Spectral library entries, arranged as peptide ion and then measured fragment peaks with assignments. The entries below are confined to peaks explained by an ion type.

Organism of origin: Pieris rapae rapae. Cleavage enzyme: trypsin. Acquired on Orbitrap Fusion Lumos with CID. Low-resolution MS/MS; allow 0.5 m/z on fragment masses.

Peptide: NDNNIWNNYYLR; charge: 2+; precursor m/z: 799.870
288.19	6	y2
441.03	9	b4-17
451.20	21	y3
458.06	15	b4
553.20	5	b5-18
554.15	19	b5-17
555.22	4	b5-17 M+1
571.16	46	b5
572.08	14	b5 M+1
614.18	10	y4
728.32	10	y5
740.17	11	b6-17
741.17	5	b6-17 M+1
757.26	10	b6
758.14	6	b6 M+1
791.18	44	parent-18^2+
825.23	5	y6-17
842.29	30	y6
843.23	16	y6 M+1
1028.38	100	y7
1029.35	64	y7 M+1
1131.33	8	b9-17
1141.58	16	y8
1142.51	7	y8 M+1
1255.46	14	y9
1256.49	10	y9 M+1
1311.32	5	b10
1407.54	5	b11-17
1424.50	5	b11
1425.47	5	b11 M+1
Estimated probability: 99%